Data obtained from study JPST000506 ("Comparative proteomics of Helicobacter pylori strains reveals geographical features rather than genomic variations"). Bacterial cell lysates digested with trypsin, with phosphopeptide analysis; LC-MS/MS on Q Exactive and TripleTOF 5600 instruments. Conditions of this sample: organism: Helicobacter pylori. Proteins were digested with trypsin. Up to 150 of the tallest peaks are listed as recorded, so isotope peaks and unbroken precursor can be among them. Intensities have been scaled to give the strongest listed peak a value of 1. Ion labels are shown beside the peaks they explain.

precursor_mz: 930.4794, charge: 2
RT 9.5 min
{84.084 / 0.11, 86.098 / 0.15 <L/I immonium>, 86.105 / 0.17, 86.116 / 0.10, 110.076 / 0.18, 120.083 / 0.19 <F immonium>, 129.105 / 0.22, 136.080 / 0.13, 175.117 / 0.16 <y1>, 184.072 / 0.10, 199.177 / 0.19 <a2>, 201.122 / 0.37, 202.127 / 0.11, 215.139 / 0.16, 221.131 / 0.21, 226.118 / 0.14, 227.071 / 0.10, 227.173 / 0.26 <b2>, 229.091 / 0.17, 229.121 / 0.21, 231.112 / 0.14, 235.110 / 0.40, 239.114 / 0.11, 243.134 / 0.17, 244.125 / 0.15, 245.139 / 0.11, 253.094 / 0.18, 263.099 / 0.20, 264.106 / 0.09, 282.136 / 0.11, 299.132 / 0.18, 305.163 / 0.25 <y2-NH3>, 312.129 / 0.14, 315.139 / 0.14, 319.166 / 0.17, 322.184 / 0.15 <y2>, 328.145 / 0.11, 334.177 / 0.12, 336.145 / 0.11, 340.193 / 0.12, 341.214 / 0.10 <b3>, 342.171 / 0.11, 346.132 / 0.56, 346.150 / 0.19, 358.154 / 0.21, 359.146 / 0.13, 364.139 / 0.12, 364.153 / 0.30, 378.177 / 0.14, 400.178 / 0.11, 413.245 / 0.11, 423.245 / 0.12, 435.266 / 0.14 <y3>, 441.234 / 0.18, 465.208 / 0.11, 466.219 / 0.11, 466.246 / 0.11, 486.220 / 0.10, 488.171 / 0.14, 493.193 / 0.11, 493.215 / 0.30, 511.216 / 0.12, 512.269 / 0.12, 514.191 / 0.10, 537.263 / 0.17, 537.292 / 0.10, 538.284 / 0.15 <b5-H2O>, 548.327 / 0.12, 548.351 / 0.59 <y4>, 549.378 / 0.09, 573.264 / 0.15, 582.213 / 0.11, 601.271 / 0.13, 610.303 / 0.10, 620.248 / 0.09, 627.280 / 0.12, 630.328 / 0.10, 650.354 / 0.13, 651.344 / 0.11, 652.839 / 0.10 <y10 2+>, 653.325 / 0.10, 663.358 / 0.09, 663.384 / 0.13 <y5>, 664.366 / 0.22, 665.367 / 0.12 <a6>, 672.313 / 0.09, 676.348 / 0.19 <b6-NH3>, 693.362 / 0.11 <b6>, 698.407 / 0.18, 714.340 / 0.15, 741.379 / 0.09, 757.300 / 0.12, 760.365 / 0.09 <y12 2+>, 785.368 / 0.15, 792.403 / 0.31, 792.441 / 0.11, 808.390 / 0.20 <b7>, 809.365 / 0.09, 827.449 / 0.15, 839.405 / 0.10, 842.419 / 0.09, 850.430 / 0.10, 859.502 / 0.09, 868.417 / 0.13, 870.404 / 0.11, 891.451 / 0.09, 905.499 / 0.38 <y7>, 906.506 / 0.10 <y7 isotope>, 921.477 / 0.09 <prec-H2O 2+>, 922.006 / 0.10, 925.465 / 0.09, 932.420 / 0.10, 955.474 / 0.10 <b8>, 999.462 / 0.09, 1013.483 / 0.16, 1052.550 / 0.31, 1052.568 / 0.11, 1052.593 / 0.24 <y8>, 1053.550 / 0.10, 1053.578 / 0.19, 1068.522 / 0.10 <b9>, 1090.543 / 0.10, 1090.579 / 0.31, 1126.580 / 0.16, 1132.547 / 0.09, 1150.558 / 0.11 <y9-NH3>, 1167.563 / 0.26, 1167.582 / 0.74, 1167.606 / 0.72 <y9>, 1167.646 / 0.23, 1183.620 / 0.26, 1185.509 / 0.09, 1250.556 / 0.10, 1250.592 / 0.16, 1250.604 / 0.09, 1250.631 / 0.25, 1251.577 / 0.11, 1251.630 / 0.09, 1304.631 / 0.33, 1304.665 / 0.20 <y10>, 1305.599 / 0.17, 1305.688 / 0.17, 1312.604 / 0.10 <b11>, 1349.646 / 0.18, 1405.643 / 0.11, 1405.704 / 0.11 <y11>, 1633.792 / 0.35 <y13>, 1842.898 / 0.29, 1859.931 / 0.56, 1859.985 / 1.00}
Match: LLNNTHDFLEDLIFR (prob. 0.99)
Formula: C85H130N22O25; Precursor error: -7.3 ppm